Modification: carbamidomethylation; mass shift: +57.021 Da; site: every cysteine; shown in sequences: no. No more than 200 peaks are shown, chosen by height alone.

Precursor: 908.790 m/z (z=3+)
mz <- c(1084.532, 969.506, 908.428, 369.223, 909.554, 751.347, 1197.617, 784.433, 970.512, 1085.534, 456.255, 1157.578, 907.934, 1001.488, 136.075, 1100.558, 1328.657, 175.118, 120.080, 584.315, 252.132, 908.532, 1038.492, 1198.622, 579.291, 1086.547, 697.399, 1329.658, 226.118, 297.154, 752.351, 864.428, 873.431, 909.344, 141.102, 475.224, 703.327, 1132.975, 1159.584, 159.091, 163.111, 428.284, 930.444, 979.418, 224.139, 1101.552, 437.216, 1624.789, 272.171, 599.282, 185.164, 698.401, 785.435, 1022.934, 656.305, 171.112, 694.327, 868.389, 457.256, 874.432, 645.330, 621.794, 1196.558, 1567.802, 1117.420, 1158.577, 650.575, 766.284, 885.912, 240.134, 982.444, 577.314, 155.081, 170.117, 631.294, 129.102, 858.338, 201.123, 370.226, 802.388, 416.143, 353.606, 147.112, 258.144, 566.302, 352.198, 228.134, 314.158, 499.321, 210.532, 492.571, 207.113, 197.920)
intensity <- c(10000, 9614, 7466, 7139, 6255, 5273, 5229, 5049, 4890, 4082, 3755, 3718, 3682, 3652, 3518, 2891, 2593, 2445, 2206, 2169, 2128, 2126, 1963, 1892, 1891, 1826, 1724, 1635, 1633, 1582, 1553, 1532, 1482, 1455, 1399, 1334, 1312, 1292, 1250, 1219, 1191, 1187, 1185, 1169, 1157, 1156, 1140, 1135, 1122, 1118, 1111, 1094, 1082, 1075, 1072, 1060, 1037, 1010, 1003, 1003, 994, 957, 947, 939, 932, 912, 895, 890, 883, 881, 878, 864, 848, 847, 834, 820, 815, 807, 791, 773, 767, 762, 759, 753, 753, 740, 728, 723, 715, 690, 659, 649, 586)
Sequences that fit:
#1 VASSSQELAQVGPAAMLN(+0.98)GQSLQSPPR, 99%
Chemical formula: C114H190N34O41S
Matched intensity: 55%
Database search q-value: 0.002
From protein: Synaptopodin 2-like protein (Synpo2l, Q8BWB1)
Residues: 395-421
Protein's organism: Mus musculus
Neutral mass: 2723.348 Da
Order not shown by the fragments: V1-A2, S4-L8, P13-A15, G19-Q20
Interpreted peaks: GP internal = 155.081 | b2 = 171.112 | y1 = 175.118 | SL internal = 201.123 | GPA internal = 226.118 | QV internal = 228.134 | b3-H2O = 240.134 | b3 = 258.144 | y2 = 272.171 | GPAA internal = 297.154 | y3-NH3 = 352.198 | y3 = 369.223 | y3 13C = 370.226 | y4 = 456.255 | y4 13C = 457.256 | y5-H2O = 566.302 | y5 = 584.315 | PAAMLN(+0.98) internal = 599.282 | y6 = 697.399 | y6 13C = 698.401 | y7 = 784.433 | y7 13C = 785.435 | b8 = 802.388 | b9 = 873.431 | b9 13C = 874.432 | y9 = 969.506 | y9 13C = 970.512 | b10 = 1001.488 | y10 = 1084.532 | y10 13C = 1085.534 | b11 = 1100.558 | b11 13C = 1101.552 | b12 = 1157.578 | b12 13C = 1158.577 | b12 13C2 = 1159.584 | y11 = 1197.617 | y11 13C = 1198.622 | y12 = 1328.657 | y12 13C = 1329.658 | y15 = 1567.802 | y16 = 1624.789

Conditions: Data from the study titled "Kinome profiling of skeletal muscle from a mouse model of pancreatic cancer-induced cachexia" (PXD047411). Sample organism: Mus musculus. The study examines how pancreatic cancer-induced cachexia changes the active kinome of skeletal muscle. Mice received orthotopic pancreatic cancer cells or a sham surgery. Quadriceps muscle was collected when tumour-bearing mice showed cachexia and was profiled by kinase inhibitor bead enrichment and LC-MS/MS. Conditions of this sample: strain: C57BL/6J; material: quadriceps muscle; extract: multiplexed kinase inhibitor bead enrichment. The sample was digested using trypsin. Acquisition: HCD on Q Exactive HF.